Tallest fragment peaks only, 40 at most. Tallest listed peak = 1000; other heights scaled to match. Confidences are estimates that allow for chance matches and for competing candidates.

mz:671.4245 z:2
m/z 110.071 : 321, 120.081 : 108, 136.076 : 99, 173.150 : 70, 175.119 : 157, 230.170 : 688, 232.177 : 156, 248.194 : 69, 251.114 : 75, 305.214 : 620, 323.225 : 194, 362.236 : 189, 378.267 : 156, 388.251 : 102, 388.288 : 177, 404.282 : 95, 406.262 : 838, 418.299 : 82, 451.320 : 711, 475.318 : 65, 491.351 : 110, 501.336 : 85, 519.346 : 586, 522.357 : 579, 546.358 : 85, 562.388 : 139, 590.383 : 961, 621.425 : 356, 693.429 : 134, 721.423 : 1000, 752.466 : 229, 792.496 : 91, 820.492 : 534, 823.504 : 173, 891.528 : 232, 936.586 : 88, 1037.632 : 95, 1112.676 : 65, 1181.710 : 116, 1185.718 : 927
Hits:
#1 [+304.2071]-TLAMVAK[+304.2071] - firm
Theoretical neutral mass: 1340.8347 Da; Precursor error: -0.2 ppm; Share of listed intensity explained: 66%; Measured neutral mass: 1340.834 Da
Fragment annotation: 305.214 [cleaved tag] | 378.267 [a1] | 406.262 [b1] | 451.320 [y1] | 491.351 [a2] | 501.336 [b2-H2O] | 519.346 [b2] | 522.357 [y2] | 562.388 [a3] | 590.383 [b3] | 621.425 [y3] | 693.429 [a4] | 721.423 [b4] | 752.466 [y4] | 792.496 [a5] | 820.492 [b5] | 823.504 [y5] | 891.528 [b6] | 936.586 [y6]

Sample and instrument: The sample is from Mus musculus. Sample conditions: material: chondrocytes; extract: total protein (unenriched); fraction: 07. The proteins had been digested by trypsin. These spectra were measured on Orbitrap Fusion Lumos.